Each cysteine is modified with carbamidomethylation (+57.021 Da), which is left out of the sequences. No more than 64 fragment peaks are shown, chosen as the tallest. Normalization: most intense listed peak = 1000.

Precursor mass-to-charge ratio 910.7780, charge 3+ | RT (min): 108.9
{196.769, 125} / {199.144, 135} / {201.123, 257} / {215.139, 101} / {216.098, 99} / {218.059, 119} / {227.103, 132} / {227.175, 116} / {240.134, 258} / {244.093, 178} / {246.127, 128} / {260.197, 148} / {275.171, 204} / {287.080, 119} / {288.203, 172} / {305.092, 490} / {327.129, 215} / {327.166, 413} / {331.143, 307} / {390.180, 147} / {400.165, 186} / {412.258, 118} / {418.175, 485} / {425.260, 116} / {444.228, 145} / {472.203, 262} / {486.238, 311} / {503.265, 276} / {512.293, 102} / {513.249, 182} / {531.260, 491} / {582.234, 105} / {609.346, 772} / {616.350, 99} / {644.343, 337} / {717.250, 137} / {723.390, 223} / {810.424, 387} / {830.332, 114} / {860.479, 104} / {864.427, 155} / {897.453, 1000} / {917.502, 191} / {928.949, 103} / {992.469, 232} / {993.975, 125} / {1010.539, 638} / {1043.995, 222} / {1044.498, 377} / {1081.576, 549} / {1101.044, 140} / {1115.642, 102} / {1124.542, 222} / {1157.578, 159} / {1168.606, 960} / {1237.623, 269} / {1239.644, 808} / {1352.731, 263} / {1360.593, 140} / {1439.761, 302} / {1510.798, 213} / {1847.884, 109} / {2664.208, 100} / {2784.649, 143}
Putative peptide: LSGCLITEEGCASLASALSSNPSHLR (99%)
Modified residues: only the fixed ones; Precursor error: +0.3 ppm; Intensity explained: 71%; Backbone bonds with an ion: 20 of 25; Order not shown by the fragments: L1-S2, G3-C4, T7-E8, G10-C11, L25-R26
Interpreted peaks:
b2	201.123
internal IT	215.139
internal GC	218.059
internal LI	227.175
b3-H2O	240.134
internal SGC-H2O	287.080
y2	288.203
internal SGC	305.092
internal GCL	331.143
a4	390.180
b4-H2O	400.165
b4	418.175
y3	425.260
internal GCLI	444.228
a5	503.265
y4	512.293
b5-H2O	513.249
b5	531.260
y5	609.346
a6	616.350
b6	644.343
y6	723.390
y7	810.424
y17²⁺	864.427
y8	897.453
y18²⁺	928.949
y9	1010.539
y20²⁺	1043.995
y20²⁺ iso1	1044.498
y10	1081.576
y11	1168.606
y12	1239.644
y13	1352.731
b13-H2O	1360.593
y14	1439.761
y15	1510.798

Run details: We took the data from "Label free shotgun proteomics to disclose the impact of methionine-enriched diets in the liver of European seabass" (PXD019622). The sample was sourced from Dicentrarchus labrax. Sample details: material: liver; time: 85 days of feeding. Digestion of the proteins employed trypsin. Instrument of acquisition: Q Exactive.